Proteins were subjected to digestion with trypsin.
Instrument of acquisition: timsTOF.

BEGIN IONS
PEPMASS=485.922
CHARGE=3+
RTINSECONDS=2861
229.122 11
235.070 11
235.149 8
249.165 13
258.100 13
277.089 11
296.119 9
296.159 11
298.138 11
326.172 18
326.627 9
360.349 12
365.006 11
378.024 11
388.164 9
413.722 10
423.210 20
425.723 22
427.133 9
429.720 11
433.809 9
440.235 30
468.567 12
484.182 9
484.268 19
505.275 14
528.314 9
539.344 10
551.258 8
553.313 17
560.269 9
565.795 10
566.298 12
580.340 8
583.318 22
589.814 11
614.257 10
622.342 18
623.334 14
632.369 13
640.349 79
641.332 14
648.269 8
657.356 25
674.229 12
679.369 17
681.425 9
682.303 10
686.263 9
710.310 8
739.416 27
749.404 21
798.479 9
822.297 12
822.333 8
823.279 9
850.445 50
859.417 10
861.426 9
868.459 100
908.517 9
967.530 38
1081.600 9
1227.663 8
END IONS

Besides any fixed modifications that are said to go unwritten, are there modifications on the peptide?
No, none.

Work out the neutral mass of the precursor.
1454.744 Da, the result of (m/z minus 1.00728) times 3.

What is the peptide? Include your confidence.
  DPIYVEVSIHQR (almost certain)

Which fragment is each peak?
{"440.235": "y3", "553.313": "y4", "640.349": "y5", "739.416": "y6", "868.459": "y7", "967.530": "y8", "484.268": "y8^2+", "565.795": "y9^2+", "622.342": "y10^2+", "326.172": "b3", "641.332": "b11^2+", "423.210": "y3-17", "623.334": "y5-17", "850.445": "y7-18", "425.723": "y7-18^2+", "566.298": "y9^2+ iso1"}

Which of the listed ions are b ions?
b3 and b11.

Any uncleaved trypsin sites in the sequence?
No missed sites.

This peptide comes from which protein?
Zona pellucida sperm-binding protein 4 (ZP4, Q9BH11), residues 344 to 355.